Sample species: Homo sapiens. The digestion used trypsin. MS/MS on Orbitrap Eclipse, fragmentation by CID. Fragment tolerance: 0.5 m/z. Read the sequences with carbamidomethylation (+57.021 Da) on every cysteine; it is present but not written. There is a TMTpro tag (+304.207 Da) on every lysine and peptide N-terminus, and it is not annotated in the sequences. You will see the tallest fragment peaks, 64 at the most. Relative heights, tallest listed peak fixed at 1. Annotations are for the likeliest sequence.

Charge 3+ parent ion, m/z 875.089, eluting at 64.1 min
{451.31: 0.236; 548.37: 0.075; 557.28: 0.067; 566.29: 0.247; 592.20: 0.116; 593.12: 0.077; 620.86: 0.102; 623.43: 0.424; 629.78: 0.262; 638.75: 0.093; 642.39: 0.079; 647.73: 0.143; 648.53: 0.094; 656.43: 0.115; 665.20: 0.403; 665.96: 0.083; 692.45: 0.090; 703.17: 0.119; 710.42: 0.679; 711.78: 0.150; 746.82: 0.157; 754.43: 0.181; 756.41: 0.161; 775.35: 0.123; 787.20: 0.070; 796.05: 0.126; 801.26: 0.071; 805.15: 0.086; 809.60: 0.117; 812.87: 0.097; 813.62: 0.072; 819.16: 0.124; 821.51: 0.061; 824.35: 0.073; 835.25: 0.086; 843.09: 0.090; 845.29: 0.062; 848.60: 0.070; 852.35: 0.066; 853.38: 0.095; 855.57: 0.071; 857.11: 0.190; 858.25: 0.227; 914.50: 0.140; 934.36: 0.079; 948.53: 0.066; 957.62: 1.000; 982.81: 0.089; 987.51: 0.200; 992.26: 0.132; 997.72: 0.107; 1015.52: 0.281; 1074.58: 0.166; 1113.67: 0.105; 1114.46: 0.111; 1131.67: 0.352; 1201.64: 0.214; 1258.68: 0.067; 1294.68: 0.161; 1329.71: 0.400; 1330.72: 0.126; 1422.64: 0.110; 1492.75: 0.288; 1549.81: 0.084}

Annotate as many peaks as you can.
451.31 [y1], 623.43 [y3], 710.42 [y4], 987.51 [y6], 1074.58 [y7], 1131.67 [y8], 1294.68 [y9], 1422.64 [y11], 711.78 [y11²⁺], 805.15 [y12²⁺], 934.36 [y15²⁺], 756.41 [b5], 813.62 [b6], 914.50 [b7], 1015.52 [b8], 1201.64 [b9], 1258.68 [b10], 629.78 [b10²⁺], 1329.71 [b11], 665.20 [b11²⁺], 1492.75 [b12], 746.82 [b12²⁺], 1549.81 [b13], 775.35 [b13²⁺], 819.16 [b14²⁺], 957.62 [b16²⁺], 548.37 [y2-H2O], 692.45 [y4-H2O], 1113.67 [y8-H2O], 796.05 [y12-H2O²⁺], 620.86 [b10-H2O²⁺], 656.43 [b11-H2O²⁺], 948.53 [b16-H2O²⁺], 566.29 [y2 or y8²⁺], 1330.72 [b11 iso1]

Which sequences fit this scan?
* SGGSYGTTWGAYGSNYSGDK, probability 99%

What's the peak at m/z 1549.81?
The m/z 1549.81 peak is b13, meaning the first 13 residues (SGGSYGTTWGAYG), charge 1+.